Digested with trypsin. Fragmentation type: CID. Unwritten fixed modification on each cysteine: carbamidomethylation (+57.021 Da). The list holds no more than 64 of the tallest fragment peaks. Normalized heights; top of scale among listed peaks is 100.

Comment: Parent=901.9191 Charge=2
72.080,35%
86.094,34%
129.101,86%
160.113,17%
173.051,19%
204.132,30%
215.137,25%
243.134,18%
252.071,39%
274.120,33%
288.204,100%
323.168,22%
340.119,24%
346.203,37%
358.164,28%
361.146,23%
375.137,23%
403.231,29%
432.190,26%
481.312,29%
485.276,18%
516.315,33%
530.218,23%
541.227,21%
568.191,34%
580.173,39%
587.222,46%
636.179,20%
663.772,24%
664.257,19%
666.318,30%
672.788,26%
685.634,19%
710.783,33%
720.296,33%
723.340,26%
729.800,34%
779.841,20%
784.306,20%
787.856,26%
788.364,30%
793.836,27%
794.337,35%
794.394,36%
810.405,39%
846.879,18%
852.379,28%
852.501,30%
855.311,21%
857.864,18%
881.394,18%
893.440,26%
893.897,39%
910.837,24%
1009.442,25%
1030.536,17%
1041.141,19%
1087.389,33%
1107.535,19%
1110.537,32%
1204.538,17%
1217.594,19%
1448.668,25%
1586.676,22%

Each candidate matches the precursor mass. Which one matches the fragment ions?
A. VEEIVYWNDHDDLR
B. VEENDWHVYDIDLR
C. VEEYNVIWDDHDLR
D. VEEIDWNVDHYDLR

Which one? B, VEENDWHVYDIDLR. Count the b and y ions that match: 6 for A, 12 for B, 6 for C and 7 for D.

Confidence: almost certain, 99%
Peak annotations: imm. V at 72.080, imm. L/I at 86.094, y2 at 288.204, b3 at 358.164, y3 at 403.231, y4 at 516.315, b5 at 587.222, y10^2 at 666.318, y11^2 at 723.340, y12^2 at 787.856, y12^2 M+1 at 788.364, y6 at 794.394, y13^2 at 852.379, b8 at 1009.442, y8 at 1030.536